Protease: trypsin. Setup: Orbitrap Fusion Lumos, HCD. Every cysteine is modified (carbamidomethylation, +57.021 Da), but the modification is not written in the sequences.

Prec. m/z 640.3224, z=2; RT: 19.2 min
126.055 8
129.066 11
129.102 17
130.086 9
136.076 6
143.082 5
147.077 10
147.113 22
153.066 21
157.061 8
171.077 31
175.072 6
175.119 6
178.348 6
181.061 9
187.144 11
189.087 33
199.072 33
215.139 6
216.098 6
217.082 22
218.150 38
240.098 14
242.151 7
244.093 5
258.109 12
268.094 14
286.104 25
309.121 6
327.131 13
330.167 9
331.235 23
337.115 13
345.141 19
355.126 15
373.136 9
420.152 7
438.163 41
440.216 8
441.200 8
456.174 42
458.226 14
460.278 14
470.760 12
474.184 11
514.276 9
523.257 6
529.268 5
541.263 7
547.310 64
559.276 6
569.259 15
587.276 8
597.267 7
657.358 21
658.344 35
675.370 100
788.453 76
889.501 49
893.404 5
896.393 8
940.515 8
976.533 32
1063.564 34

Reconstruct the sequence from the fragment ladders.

The precursor ion at m/z 640.3224 carries charge 2+, so its neutral mass is 1278.630 Da.

y ions in order from the C-terminus, measured from water plus a proton (19.018):
y1 147.113: +128.095 = K
y2 218.150: +71.037 = A
y3 331.235: +113.085 = L/I
y4 460.278: +129.043 = E
y5 547.310: +87.032 = S
y6 675.370: +128.060 = Q
y7 788.453: +113.083 = L/I
y8 889.501: +101.048 = T
y9 976.533: +87.032 = S
y10 1063.564: +87.031 = S
From the final y ion to the full peptide (MH+): 216.07 = a gap (could be D + T, or E + S, in either order)

That gives (216.07 Da)SSTLQSELAK; these steps do not settle the rest. Any L could be I.

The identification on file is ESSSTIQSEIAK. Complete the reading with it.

Gap 216.07 -> ES (216.075)
The peptide's calculated mass is 1278.630 Da.

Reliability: confident, 99%
What each peak is: {"y1-H2O": 129.10, "y1-NH3": 130.09, "internal SS-CO": 147.08, "y1": 147.11, "internal SS-H2O": 157.06, "internal SS": 175.07, "internal TI-CO": 187.14, "a2": 189.09, "b2-H2O": 199.07, "internal TI": 215.14, "internal QS": 216.10, "b2": 217.08, "y2": 218.15, "internal IQ": 242.15, "b3-H2O": 286.10, "internal QSE-H2O": 327.13, "internal SEI": 330.17, "y3": 331.24, "internal QSE": 345.14, "b4-H2O": 373.14, "internal IQSE": 458.23, "y4": 460.28, "b5-H2O": 474.18, "y5": 547.31, "y6-H2O": 657.36, "y6-NH3": 658.34, "y6": 675.37, "y7": 788.45, "y8": 889.50, "y9": 976.53, "y10": 1063.56}